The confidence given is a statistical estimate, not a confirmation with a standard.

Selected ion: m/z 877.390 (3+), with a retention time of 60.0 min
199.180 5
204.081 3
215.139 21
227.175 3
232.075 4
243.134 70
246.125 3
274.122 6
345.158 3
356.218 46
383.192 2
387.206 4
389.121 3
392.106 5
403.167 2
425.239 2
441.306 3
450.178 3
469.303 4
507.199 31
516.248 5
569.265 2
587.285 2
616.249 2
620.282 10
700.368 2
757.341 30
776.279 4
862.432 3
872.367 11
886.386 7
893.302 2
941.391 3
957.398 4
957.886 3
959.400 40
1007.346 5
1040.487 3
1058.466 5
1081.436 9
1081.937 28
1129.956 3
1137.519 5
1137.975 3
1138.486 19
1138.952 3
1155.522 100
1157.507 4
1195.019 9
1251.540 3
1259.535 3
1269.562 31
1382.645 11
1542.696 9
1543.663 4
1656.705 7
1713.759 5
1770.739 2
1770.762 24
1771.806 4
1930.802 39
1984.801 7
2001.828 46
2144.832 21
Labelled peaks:
450.178  y3 +RC[Carbamidomethyl]D
507.199  y4 +G
620.282  y5 +I
757.341  y6 +H
872.367  y7 +D
959.400  y8 +S
1058.466  y9 +V
1155.522  y10 +P
1269.562  y11 +N
1382.645  y12 +L
1542.696  y13 +C[Carbamidomethyl]
1656.705  y14 +N
1713.759  y15 +G
1770.762  y16 +G
1930.802  y17 +C[Carbamidomethyl]
2001.828  y18 +A
1081.436  y19(2+) +C[Carbamidomethyl]
1137.975  y20(2+) +L
243.134  b2 +IE
356.218  b3 +L
469.303  b4 +L
700.368  b6 +C[Carbamidomethyl]A
941.391  y8-18
1137.519  y10-18
1138.486  y10-17
569.265  y10-18(2+)
1251.540  y11-18
957.398  y17-17(2+)
1984.801  y18-17
2144.832  y19-17
215.139  a2
441.306  a4
199.180  internal LL-28
204.081  internal C[Carbamidomethyl]A-28
227.175  internal LL
232.075  internal C[Carbamidomethyl]A
246.125  internal LC[Carbamidomethyl]-28
274.122  internal LC[Carbamidomethyl]
345.158  internal LC[Carbamidomethyl]A
387.206  internal LLC[Carbamidomethyl]
389.121  internal C[Carbamidomethyl]GGN
392.106  internal C[Carbamidomethyl]AC[Carbamidomethyl]
516.248  internal ELLC[Carbamidomethyl]
Assignment: IELLC[Carbamidomethyl]AC[Carbamidomethyl]GGNC[Carbamidomethyl]LNPVSDHIGRC[Carbamidomethyl]D [high]
Mods: carbamidomethylation on C5, carbamidomethylation on C7, carbamidomethylation on C11 and carbamidomethylation on C22 | Molecular formula: C105H172N34O37S4 | Calculated mass: 2629.1505 Da | Matched intensity: 87% | Bond coverage: 19 of 22 | Taxon: Sordaria macrospora

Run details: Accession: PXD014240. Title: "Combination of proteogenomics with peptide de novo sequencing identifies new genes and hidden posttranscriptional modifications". Species sampled: Sordaria macrospora. Proteins were subjected to digestion with trypsin.